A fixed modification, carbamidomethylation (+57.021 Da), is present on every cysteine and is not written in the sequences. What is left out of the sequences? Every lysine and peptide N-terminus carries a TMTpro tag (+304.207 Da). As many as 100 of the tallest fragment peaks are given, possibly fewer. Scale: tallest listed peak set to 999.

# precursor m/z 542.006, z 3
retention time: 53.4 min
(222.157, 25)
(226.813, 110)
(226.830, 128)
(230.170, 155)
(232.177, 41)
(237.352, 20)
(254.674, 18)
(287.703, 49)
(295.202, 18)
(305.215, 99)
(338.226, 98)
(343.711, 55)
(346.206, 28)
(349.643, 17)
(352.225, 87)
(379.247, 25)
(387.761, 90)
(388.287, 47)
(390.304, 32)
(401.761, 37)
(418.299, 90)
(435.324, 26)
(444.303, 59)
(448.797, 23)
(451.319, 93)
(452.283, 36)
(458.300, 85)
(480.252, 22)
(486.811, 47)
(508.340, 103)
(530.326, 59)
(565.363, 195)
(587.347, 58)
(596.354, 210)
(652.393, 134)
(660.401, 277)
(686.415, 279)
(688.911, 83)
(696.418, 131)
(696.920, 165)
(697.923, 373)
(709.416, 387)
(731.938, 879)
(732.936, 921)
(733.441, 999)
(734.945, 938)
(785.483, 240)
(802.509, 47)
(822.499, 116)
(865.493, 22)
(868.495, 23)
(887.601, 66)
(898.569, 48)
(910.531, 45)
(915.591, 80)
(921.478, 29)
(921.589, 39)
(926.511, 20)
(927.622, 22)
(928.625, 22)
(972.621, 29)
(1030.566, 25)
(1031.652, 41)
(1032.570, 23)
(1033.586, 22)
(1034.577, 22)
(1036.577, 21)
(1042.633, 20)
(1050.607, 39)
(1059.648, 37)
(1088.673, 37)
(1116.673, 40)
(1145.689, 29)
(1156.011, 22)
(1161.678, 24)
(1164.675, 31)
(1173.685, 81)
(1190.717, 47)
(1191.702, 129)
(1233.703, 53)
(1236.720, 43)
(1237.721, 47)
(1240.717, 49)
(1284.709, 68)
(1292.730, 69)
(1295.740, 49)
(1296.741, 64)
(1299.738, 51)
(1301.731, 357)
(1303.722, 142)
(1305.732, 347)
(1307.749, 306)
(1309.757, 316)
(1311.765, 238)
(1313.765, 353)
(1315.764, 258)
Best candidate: IREVIGSGGK
Conf.: almost certain
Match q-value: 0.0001; Protein: Polyribonucleotide nucleotidyltransferase (pnp, Q6MMS2); Location: 568-577; Protein's organism: Bdellovibrio bacteriovorus
Assignments: {"451.319": "y1 +K", "508.340": "y2 +G", "254.674": "y2 2+", "565.363": "y3 +G", "652.393": "y4 +S", "709.416": "y5 +G", "822.499": "y6 +I", "1050.607": "y8 +EV", "418.299": "b1 +I", "287.703": "b2 2+ +R", "352.225": "b3 2+ +E", "802.509": "b4 +V", "401.761": "b4 2+", "915.591": "b5 +I", "458.300": "b5 2+", "972.621": "b6 +G", "486.811": "b6 2+", "1059.648": "b7 +S", "530.326": "b7 2+", "1116.673": "b8 +G", "1173.685": "b9 +G", "587.347": "b9 2+", "346.206": "y5-H2O 2+", "452.283": "y7-H2O 2+", "1033.586": "y8-NH3", "686.415": "b3-NH3", "343.711": "b3-NH3 2+", "785.483": "b4-NH3", "898.569": "b5-NH3", "390.304": "a1", "887.601": "a5", "1031.652": "a7", "1088.673": "a8", "1145.689": "a9", "305.215": "cleaved tag"}

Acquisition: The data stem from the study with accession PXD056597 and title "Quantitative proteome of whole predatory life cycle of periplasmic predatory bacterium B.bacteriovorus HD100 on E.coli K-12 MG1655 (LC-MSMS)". The sample comes from Bdellovibrio bacteriovorus HD100. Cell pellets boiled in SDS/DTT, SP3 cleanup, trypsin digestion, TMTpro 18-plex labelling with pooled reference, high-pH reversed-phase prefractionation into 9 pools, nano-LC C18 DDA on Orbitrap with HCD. Recorded for this sample: strain: HD100 and K-12 MG1655; material: cell pellet; genotype: wild type; medium: Ca/HEPES buffer. Digested with trypsin. These spectra were measured on Orbitrap Fusion Lumos.